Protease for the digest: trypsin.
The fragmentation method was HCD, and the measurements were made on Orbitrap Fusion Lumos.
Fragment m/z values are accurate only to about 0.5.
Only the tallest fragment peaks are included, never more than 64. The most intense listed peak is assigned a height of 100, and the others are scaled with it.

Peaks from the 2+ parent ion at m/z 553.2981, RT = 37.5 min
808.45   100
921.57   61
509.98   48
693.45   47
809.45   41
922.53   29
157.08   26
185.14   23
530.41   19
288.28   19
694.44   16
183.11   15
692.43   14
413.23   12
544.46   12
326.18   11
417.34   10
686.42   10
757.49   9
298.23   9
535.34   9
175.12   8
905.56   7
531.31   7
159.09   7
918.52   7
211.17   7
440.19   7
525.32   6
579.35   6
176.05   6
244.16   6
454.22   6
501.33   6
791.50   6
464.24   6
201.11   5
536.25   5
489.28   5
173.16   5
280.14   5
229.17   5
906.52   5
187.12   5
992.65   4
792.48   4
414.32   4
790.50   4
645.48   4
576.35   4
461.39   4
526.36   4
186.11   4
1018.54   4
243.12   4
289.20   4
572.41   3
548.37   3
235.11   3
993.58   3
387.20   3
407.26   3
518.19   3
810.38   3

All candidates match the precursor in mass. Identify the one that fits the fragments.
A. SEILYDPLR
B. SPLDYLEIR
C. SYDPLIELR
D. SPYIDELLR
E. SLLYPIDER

B
Matches (b and y ions) = 4 for A, 14 for B, 7 for C, 10 for D and 6 for E.

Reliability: firm, 99%
Fragment assignments:
157.08	a(2) or y(1)-H2O
175.12	y(1)
185.14	b(2)
280.14	b(3)-H2O
288.28	y(2)
298.23	b(3)
413.23	b(4)
414.32	b(4) isotope
417.34	y(3)
461.39	y(7)^2+
509.98	y(8)^2+
530.41	y(4)
531.31	y(4) isotope
544.46	prec-H2O^2+
548.37	a(5)
576.35	b(5)
693.45	y(5)
694.44	y(5) isotope
791.50	y(6)-NH3
808.45	y(6)
809.45	y(6) isotope
921.57	y(7)
922.53	y(7) isotope
1018.54	y(8)